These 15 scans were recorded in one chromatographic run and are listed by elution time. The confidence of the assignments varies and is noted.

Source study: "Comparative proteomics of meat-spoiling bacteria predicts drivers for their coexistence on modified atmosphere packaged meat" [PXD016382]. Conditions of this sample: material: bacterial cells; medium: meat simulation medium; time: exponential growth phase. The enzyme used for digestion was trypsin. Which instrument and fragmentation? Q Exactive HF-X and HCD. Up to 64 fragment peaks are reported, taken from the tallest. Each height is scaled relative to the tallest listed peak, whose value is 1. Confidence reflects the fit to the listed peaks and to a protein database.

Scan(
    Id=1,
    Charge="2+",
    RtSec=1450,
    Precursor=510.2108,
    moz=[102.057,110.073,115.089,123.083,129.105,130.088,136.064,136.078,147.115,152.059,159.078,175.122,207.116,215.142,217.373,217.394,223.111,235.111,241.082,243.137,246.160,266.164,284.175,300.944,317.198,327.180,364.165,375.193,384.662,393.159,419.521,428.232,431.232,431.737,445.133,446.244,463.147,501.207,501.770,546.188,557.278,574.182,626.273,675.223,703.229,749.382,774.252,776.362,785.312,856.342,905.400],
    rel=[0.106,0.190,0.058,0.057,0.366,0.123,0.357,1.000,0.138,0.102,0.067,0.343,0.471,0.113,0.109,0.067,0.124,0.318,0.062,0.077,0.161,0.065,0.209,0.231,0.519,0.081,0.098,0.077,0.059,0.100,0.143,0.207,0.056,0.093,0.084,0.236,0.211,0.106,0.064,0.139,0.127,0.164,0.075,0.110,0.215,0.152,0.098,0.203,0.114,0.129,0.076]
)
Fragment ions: 102.057 [E immonium], 136.078 [Y immonium], 175.122 [y1], 207.116 [a2], 235.111 [b2], 246.160 [y2], 317.198 [y3], 393.159 [y7²⁺], 428.232 [y4-H2O], 445.133 [b4], 446.244 [y4], 501.207 [precursor-H2O²⁺], 546.188 [a5], 557.278 [y5-H2O], 574.182 [b5], 703.229 [b6], 785.312 [y7], 856.342 [y8]
Sequence: YAADEEAAR, carrying an aluminium ion in place of three protons (+23.958 Da) at an undetermined site
Posterior probability: 90%
Alternative assignments: none

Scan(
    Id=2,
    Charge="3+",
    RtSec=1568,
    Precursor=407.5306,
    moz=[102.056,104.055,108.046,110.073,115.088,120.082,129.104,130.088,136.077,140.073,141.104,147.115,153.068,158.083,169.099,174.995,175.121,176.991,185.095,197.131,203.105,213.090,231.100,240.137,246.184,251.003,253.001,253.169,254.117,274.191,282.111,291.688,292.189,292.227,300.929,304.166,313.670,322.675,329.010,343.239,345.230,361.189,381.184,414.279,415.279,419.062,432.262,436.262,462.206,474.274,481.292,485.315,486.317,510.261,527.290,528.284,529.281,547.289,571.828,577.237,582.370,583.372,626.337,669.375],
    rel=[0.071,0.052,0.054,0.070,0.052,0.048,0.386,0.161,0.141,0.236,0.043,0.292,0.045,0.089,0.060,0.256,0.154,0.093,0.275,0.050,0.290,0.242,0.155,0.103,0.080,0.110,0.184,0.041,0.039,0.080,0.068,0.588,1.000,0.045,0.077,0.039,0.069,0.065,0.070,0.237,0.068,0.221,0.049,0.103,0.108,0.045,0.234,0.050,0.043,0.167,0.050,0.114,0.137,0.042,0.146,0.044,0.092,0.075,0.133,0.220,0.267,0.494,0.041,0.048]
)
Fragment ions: 104.055 [M immonium], 175.121 [y1], 274.191 [y2], 313.670 [y6-H2O²⁺], 322.675 [y6²⁺], 345.230 [y3], 432.262 [y4], 462.206 [b4], 529.281 [y5-H2O], 547.289 [y5], 577.237 [b5], 626.337 [y6-H2O]
Sequence: KMSDDPDSAVR
Posterior probability: 90%
Alternative assignments: none
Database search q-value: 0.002

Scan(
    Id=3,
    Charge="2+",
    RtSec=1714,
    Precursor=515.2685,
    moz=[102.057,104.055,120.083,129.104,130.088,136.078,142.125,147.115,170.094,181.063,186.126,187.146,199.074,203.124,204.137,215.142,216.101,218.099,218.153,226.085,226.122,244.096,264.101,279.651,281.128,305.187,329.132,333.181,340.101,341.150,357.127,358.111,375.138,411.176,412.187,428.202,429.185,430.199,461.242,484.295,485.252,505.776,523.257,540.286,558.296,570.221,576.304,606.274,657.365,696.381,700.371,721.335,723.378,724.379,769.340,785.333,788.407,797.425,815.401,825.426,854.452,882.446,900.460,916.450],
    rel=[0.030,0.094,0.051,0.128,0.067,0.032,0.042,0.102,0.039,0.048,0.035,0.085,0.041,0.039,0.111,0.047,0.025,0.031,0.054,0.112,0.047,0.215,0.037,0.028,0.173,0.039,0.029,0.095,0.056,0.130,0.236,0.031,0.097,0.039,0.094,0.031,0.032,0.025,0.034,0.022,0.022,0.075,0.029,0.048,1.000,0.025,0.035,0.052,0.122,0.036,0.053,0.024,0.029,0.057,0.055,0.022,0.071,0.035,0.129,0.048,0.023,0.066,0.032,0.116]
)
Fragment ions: 102.057 [E immonium], 129.104 [y1-H2O], 130.088 [y1-NH3], 147.115 [y1], 187.146 [a2], 215.142 [b2], 484.295 [y4], 700.371 [y6], 815.401 [y7], 916.450 [y8]
Sequence: ITDSETHVK
Posterior probability: 85%
Alternative assignments: none
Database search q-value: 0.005

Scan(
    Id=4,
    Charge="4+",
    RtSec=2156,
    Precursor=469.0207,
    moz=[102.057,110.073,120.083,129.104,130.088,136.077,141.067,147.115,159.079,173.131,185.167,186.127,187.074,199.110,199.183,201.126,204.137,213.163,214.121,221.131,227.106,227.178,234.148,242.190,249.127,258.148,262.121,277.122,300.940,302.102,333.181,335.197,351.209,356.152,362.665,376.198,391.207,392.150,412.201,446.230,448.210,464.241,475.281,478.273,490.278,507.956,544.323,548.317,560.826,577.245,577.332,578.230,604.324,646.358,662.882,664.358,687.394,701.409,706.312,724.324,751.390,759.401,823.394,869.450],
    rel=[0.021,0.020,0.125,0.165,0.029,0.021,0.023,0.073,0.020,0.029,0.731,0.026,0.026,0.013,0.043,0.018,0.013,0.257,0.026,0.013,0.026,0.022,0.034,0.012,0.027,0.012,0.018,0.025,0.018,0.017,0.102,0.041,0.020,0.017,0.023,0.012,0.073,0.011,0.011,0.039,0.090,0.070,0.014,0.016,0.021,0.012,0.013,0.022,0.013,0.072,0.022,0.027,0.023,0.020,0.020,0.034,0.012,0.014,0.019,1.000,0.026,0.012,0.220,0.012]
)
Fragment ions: 102.057 [E immonium], 129.104 [y1-H2O], 130.088 [y1-NH3], 147.115 [y1], 199.183 [a2], 227.178 [b2], 234.148 [y2], 335.197 [y3], 446.230 [y4-H2O], 464.241 [y4], 475.281 [b9-NH3²⁺], 548.317 [b10²⁺], 577.332 [y5], 664.358 [y6], 759.401 [y14²⁺]
Sequence: ILKGEAKPEELSIETSK selected as M+1
Posterior probability: 90%
Alternative assignments: none
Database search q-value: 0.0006

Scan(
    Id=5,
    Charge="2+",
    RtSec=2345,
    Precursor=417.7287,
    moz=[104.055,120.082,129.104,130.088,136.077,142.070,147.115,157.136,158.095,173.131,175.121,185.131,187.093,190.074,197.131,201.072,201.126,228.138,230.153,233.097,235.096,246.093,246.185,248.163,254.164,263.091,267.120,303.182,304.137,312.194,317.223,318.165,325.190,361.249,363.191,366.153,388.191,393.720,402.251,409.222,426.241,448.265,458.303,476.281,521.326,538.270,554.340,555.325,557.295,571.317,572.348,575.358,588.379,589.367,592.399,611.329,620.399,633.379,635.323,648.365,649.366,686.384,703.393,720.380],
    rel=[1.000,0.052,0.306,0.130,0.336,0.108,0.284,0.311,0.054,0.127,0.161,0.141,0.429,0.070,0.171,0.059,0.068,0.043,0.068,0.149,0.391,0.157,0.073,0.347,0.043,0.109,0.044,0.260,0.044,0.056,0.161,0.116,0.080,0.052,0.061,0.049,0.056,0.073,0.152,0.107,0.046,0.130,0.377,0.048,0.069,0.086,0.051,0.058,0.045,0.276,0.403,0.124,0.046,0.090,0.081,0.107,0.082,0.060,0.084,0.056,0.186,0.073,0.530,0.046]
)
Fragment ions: 104.055 [M immonium], 129.104 [y1-H2O], 130.088 [y1-NH3], 147.115 [y1], 230.153 [y2-H2O], 246.093 [b2], 248.163 [y2], 363.191 [y3], 409.222 [precursor-NH3²⁺], 476.281 [y4], 589.367 [y5], 686.384 [y6-NH3], 703.393 [y6]
Sequence: MNLIN(+0.98)TK
Posterior probability: 99%
Alternative assignments: none
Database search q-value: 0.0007

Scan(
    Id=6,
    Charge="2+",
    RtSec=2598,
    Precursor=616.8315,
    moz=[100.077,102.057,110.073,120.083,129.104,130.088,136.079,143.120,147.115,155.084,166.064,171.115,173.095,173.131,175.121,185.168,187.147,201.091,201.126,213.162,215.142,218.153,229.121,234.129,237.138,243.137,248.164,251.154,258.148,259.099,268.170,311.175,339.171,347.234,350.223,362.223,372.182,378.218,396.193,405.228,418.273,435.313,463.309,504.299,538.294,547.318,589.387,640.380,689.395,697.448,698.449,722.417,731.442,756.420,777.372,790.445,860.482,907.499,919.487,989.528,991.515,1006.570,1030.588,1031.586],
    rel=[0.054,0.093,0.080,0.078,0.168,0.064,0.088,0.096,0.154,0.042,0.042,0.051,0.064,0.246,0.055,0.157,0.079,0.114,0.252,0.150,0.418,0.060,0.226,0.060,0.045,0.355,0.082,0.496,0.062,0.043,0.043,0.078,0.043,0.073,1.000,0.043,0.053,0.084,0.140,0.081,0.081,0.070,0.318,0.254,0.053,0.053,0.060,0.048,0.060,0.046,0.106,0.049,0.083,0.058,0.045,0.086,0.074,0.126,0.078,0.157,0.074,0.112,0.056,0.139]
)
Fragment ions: 102.057 [E immonium], 129.104 [y1-H2O], 130.088 [y1-NH3], 147.115 [y1], 215.142 [a2], 243.137 [b2], 248.164 [y2], 347.234 [y3], 372.182 [b3], 418.273 [y4], 547.318 [y5], 731.442 [y7], 860.482 [y8], 989.528 [y9]
Sequence: LEEELAEAVTK selected as M+1
Posterior probability: 99%
Alternative assignments: none
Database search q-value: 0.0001

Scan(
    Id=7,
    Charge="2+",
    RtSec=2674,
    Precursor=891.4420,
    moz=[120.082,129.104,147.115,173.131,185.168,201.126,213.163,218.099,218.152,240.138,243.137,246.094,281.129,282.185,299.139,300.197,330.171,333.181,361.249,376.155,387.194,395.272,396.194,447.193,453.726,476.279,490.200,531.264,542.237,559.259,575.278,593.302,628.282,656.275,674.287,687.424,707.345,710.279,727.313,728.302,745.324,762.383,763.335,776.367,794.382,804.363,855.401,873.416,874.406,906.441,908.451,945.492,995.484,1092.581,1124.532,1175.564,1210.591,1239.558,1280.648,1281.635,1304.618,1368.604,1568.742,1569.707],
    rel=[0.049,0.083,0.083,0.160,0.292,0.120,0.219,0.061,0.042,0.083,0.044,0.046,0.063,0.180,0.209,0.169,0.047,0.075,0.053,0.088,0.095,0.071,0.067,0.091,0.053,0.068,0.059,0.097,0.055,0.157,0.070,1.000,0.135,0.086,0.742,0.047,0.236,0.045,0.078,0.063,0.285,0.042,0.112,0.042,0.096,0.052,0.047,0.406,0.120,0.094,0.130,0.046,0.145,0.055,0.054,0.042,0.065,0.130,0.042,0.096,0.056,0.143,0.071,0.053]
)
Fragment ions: 129.104 [y1-H2O], 147.115 [y1], 185.168 [a2], 213.163 [b2], 282.185 [b3-H2O], 300.197 [b3], 330.171 [internal SIE], 361.249 [y3], 395.272 [b4-H2O], 476.279 [y4], 908.451 [y8], 995.484 [y9], 1124.532 [y10], 1175.564 [y11-CH4SO], 1239.558 [y11], 1368.604 [y12]
Sequence: LVSIEDESGEM(+15.99)VDTIK selected as M+1
Posterior probability: 99%
Alternative assignments: none
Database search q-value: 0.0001

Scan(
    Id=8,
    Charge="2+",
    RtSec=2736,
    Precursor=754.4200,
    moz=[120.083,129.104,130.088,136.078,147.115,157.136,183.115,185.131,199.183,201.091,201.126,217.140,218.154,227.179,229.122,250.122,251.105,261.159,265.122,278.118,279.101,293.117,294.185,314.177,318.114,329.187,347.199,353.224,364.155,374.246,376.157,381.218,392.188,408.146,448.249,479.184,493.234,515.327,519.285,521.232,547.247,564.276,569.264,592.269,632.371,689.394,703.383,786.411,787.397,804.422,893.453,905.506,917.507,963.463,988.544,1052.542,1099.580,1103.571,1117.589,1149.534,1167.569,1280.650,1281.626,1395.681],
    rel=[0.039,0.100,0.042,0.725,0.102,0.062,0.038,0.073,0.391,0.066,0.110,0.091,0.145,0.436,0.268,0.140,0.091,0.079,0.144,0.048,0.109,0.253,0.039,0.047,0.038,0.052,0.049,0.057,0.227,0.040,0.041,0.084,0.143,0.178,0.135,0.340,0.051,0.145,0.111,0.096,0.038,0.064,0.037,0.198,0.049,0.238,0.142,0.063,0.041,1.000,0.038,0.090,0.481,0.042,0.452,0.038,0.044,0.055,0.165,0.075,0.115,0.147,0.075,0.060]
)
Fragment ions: 129.104 [y1-H2O], 130.088 [y1-NH3], 147.115 [y1], 199.183 [a2], 201.126 [y2-NH3], 218.154 [y2], 227.179 [b2], 376.157 [internal IDM(+15.99)], 515.327 [y5], 703.383 [b6], 786.411 [b7-H2O], 804.422 [b7], 905.506 [y9], 988.544 [y10-CH4SO], 1052.542 [y10], 1103.571 [y11-CH4SO], 1167.569 [y11], 1280.650 [y12]
Sequence: ILIDM(+15.99)TTSTPSLAK selected as M+1
Posterior probability: 99%
Alternative assignments: none
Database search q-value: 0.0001

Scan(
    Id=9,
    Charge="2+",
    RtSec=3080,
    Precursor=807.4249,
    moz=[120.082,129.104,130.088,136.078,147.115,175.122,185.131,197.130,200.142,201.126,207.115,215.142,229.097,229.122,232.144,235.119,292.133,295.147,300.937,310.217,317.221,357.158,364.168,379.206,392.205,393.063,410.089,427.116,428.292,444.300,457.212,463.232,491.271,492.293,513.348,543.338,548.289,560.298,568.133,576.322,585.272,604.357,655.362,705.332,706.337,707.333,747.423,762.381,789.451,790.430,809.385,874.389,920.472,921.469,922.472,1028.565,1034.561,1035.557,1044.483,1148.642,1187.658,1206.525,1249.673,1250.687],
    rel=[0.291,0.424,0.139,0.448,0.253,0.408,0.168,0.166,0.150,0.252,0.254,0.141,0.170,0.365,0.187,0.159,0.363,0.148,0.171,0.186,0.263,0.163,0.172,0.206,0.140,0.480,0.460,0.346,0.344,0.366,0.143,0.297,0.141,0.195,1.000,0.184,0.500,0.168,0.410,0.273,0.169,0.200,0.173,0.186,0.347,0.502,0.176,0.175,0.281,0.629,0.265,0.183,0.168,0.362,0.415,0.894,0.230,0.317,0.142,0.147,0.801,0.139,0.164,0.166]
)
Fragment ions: 129.104 [y1-H2O], 130.088 [y1-NH3], 136.078 [Y immonium], 147.115 [y1], 201.126 [a2], 229.122 [b2], 379.206 [y3], 457.212 [b4], 492.293 [y4], 585.272 [b5], 655.362 [y5], 1028.565 [y8]
Sequence: VENNQPYLYLTMK selected as M+1
Posterior probability: 90%
Alternative assignments: none
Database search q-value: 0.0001

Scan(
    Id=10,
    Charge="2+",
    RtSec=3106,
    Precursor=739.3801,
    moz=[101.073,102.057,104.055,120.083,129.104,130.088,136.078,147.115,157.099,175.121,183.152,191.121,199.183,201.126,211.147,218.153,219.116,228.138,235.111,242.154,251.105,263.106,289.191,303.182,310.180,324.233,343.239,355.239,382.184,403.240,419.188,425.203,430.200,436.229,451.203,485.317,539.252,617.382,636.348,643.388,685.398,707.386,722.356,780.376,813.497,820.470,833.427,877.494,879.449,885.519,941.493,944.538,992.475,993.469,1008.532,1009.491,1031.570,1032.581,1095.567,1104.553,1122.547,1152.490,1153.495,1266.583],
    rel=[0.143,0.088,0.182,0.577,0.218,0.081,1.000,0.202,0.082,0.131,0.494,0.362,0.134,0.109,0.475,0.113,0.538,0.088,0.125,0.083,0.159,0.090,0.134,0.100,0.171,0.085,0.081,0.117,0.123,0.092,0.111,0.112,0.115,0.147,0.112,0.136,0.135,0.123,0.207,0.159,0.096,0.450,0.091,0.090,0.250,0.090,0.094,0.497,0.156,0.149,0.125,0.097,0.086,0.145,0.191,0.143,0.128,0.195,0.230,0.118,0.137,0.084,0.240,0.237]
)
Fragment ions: 104.055 [M immonium], 120.083 [F immonium], 129.104 [y1-H2O], 130.088 [y1-NH3], 136.078 [Y immonium], 147.115 [y1], 191.121 [a2], 201.126 [y2-NH3], 218.153 [y2], 219.116 [b2], 235.111 [internal AY], 242.154 [internal GIA], 251.105 [internal YS], 289.191 [y3], 382.184 [b3], 436.229 [y4], 451.203 [b4-H2O], 485.317 [y5-CH4SO], 636.348 [y6], 643.388 [y7-CH4SO], 707.386 [y7], 813.497 [y9-CH4SO], 820.470 [y8], 877.494 [y9], 944.538 [y10-CH4SO], 1008.532 [y10], 1031.570 [y11-CH4SO], 1032.581 [y11-CH4SO isotope], 1095.567 [y11]
Sequence: FAYSMGIASIM(+15.99)AAK selected as M+1
Posterior probability: 99%
Alternative assignments: none
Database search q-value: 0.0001

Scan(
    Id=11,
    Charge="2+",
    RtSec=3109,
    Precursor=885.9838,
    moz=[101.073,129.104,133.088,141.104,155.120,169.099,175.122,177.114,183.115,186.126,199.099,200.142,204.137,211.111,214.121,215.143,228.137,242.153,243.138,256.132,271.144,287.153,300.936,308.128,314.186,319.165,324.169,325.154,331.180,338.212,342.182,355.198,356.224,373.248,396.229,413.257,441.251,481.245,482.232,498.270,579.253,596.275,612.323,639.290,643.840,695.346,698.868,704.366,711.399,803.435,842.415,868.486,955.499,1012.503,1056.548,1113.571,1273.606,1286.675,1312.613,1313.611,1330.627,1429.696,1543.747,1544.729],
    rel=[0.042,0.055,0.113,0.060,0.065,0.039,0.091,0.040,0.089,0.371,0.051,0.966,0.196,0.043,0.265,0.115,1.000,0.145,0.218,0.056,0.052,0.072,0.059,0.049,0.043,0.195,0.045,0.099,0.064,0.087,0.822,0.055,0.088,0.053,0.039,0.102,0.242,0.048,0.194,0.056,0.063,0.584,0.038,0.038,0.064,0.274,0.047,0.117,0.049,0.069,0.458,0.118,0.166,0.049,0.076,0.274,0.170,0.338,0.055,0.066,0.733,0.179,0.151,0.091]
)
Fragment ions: 101.073 [Q immonium], 129.104 [y1-H2O], 215.143 [a2], 243.138 [b2], 338.212 [b3-H2O], 356.224 [b3], 643.840 [y12²⁺], 698.868 [y13-H2O²⁺], 704.366 [y6], 803.435 [y7], 1286.675 [y12]
Sequence: ELLQPGDTIVSLNDQK selected as M+1
Posterior probability: 65%
Alternative assignments: none

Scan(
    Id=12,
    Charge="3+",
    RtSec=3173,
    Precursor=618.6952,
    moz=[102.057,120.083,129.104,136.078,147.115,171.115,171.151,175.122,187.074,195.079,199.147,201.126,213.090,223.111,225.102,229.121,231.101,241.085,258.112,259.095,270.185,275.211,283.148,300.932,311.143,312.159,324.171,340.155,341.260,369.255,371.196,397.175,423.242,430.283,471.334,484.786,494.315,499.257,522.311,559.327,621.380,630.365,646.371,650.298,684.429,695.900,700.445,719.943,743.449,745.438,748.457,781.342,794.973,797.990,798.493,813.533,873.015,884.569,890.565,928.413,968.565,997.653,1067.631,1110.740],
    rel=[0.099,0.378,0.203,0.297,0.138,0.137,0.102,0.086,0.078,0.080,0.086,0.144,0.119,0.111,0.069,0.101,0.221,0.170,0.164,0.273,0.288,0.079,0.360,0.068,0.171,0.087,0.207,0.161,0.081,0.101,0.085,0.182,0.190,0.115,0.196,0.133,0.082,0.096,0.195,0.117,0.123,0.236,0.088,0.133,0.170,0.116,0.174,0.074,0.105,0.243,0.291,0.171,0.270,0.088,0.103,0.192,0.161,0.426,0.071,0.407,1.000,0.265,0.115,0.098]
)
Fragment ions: 102.057 [a1], 129.104 [y1-H2O], 147.115 [y1], 231.101 [a2], 241.085 [b2-H2O], 258.112 [internal AGE], 259.095 [b2], 275.211 [y2], 340.155 [b3-H2O], 369.255 [internal ALIA], 371.196 [internal GEAL], 397.175 [b4-H2O], 471.334 [y4], 684.429 [y13²⁺], 700.445 [y6], 719.943 [y14²⁺], 748.457 [y15²⁺], 797.990 [y16²⁺], 798.493 [y16²⁺ isotope], 813.533 [y7], 884.569 [y8], 997.653 [y9], 1110.740 [y10]
Sequence: EEVGAGEALIALTQPVKK selected as M+1
Posterior probability: 99%
Alternative assignments: none
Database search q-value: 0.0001

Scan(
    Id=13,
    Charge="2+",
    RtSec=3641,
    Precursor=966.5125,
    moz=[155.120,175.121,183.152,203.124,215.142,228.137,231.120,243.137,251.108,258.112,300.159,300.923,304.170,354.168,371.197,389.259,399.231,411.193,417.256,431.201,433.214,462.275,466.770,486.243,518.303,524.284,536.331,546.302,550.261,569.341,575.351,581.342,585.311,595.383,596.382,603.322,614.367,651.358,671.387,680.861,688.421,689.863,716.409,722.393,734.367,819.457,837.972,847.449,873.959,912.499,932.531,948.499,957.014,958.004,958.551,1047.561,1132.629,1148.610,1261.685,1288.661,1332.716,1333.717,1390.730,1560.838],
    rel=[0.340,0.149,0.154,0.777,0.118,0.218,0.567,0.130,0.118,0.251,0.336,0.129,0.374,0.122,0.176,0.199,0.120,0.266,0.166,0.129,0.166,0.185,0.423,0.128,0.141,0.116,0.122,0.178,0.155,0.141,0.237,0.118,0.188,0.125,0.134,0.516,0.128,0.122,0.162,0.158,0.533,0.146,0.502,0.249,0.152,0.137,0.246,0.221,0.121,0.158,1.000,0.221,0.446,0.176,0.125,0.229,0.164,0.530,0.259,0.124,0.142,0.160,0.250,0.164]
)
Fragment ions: 175.121 [y1], 258.112 [b2], 300.159 [internal ELG], 354.168 [b3-NH3], 371.197 [b3], 411.193 [b4-NH3], 462.275 [y4], 524.284 [b5-NH3], 575.351 [y5], 957.014 [precursor-H2O²⁺], 1132.629 [y10], 1261.685 [y11], 1390.730 [y12], 1560.838 [y14]
Sequence: QELGLEEDETVILSLSR selected as M+1
Posterior probability: 99%
Alternative assignments: none
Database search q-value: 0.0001

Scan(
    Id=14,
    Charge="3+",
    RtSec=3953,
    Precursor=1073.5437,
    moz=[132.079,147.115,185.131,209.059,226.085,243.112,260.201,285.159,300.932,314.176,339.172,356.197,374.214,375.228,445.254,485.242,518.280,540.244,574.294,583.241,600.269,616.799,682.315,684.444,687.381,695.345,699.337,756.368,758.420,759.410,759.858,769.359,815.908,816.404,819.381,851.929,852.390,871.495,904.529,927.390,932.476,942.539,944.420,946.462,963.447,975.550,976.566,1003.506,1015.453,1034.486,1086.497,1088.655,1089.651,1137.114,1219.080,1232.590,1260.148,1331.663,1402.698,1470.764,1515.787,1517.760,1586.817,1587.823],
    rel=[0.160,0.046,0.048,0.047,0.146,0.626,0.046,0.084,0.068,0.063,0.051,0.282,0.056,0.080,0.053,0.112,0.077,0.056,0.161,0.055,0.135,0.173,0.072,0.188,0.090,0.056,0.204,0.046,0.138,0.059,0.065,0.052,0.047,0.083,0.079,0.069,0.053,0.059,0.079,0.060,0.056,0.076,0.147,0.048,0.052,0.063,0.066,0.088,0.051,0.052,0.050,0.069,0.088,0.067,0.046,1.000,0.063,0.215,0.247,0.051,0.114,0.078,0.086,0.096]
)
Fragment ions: 147.115 [y1], 185.131 [internal LA], 226.085 [b2-NH3], 243.112 [b2], 314.176 [internal LAE], 339.172 [b3-NH3], 356.197 [b3], 374.214 [internal PYL], 445.254 [internal PYLA], 485.242 [b4], 518.280 [y4], 574.294 [internal PYLAE], 583.241 [b5-NH3], 600.269 [b5], 616.799 [y11²⁺], 682.315 [b6-NH3], 687.381 [internal PYLAEL], 699.337 [b6], 756.368 [b7], 944.420 [b9], 963.447 [y8], 1034.486 [y9], 1232.590 [y11], 1331.663 [y12], 1402.698 [y13], 1515.787 [y14], 1586.817 [y15], 1587.823 [y15 isotope]
Sequence: NQLEDVGGMPYLAELAIAVPTAANMEHYAK selected as M+2
Posterior probability: 99%
Alternative assignments: none
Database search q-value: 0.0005

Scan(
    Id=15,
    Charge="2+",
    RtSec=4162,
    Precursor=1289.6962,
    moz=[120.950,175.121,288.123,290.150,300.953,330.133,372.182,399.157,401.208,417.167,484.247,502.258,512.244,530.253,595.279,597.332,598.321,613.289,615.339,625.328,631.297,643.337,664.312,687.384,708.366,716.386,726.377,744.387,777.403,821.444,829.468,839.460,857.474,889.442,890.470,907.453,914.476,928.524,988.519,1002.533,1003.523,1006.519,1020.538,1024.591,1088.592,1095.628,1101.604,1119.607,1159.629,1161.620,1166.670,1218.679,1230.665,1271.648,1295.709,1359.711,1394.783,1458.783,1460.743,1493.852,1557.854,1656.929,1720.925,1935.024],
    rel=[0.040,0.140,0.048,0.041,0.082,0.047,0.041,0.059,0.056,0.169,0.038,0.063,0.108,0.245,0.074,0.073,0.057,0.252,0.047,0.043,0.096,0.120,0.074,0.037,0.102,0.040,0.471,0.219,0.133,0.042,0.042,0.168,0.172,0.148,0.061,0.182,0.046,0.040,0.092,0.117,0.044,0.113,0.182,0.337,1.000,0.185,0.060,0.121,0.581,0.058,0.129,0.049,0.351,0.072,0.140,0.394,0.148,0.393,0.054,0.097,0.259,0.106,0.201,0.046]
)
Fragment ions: 175.121 [y1], 288.123 [internal SAE], 290.150 [y2], 330.133 [internal AEE], 372.182 [internal EEI], 401.208 [b4], 417.167 [internal SAEE], 502.258 [a5], 512.244 [b5-H2O], 530.253 [b5], 615.339 [a6], 625.328 [b6-H2O], 643.337 [b6], 664.312 [y5], 726.377 [b7-H2O], 744.387 [b7], 777.403 [y6], 839.460 [b8-H2O], 857.474 [b8], 1002.533 [b9-H2O], 1020.538 [b9], 1024.591 [y9-CH4SO], 1088.592 [y9], 1095.628 [y10-CH4SO], 1101.604 [b10-H2O], 1119.607 [b10], 1159.629 [y10], 1166.670 [y11-CH4SO], 1218.679 [b11], 1230.665 [y11], 1295.709 [y12-CH4SO], 1359.711 [y12], 1394.783 [y13-CH4SO], 1458.783 [y13], 1493.852 [y14-CH4SO], 1557.854 [y14], 1720.925 [y15]
Sequence: ISAEEITLYVVEAAPTILNM(+15.99)LDR selected as M+1
Posterior probability: 99%
Alternative assignments: none
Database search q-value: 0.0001